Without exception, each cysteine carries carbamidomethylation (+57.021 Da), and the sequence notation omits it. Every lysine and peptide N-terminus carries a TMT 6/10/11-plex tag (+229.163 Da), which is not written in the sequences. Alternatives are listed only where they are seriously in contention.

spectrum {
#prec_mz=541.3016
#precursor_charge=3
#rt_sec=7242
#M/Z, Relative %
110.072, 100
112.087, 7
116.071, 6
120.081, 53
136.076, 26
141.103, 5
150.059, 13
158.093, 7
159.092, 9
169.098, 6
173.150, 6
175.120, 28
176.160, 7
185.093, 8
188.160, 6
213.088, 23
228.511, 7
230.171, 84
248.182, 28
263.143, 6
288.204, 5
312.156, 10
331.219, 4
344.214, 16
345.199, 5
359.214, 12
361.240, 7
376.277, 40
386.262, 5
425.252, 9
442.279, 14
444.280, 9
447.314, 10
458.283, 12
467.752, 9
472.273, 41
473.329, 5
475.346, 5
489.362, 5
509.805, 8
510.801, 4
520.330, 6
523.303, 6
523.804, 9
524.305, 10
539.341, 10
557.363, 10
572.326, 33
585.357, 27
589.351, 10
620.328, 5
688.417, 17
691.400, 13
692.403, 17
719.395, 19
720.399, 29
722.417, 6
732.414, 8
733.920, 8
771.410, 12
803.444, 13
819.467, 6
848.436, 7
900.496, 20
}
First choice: NQLHPDVFPAVR
Est. probability: 99%
Mods: only the fixed ones
Molecular formula: C71[13C]4H117N20[15N]O19
Theoretical neutral mass: 1620.8939 Da
Precursor mass error: -6.7 ppm
Intensity explained: 59%
Bonds covered: 9 of 11
From protein: Sphingosine-1-phosphate lyase (DPL1, Q05567)
Position in protein: 195-206
Protein's organism: Saccharomyces cerevisiae
Neutral mass: 1620.883 Da
Specificity: one end was not made by the enzyme
Peaks accounted for: 175.12 y1 +R, 442.28 y4 +PAV, 589.35 y5 +F, 688.42 y6 +V, 803.44 y7 +D, 900.50 y8 +P, 344.21 b1 +N, 472.27 b2 +Q, 585.36 b3 +L, 722.42 b4 +H, 819.47 b5 +P, 467.75 b6++ +D, 158.09 y1-NH3, 425.25 y4-NH3, 572.33 y5-NH3, 444.28 a2, 557.36 a3, 141.10 int PA-CO, 169.10 int PA, 185.09 int PD-CO, 213.09 int PD, 312.16 int PDV, 110.07 Imm-H, 112.09 Imm-R-NH3, 120.08 Imm-F, 230.17 whole tag

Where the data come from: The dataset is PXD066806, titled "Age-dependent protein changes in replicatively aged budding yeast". Species of origin: Saccharomyces cerevisiae. Recorded for this sample: strain: BY4743 (diploid); material: isolated nuclei. Peptides were generated by digestion with trypsin. MS instrument: Q Exactive.